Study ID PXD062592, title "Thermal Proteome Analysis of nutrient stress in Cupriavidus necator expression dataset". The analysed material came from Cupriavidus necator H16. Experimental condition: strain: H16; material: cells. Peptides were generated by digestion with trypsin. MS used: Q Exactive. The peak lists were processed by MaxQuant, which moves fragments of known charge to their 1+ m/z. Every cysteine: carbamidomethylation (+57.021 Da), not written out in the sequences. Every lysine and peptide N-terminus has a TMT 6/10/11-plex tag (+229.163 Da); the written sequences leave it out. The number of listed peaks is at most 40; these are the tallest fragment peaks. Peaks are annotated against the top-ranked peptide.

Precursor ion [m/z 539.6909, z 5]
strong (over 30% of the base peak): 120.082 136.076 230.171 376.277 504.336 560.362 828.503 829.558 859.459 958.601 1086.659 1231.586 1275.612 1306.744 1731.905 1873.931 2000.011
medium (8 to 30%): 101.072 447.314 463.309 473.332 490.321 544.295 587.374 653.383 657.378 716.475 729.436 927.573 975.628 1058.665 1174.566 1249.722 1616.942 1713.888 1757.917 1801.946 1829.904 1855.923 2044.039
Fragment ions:
mz,ion
376.277,y1 +K
447.314,y2 +A
504.336,y3 +G
1174.566,y9
1275.612,y10 +T
716.475,b2 +EK
829.558,b3 +I
958.601,b4 +E
1086.659,b5 +Q
1249.722,b6 +Y
1306.744,b7 +G
1873.931,b12
2044.039,b14 +LG
1855.923,b12-H2O
1058.665,a5
101.072,imm(Q)
120.082,imm(F)
136.076,imm(Y)
230.171,tag ion
Sequence: EKIEQYGLTAEDLGFGAK plus a calcium ion in place of two protons (+37.947 Da), site not determined
Estimated confidence: 90%
Close rivals: none found
Species: Cupriavidus necator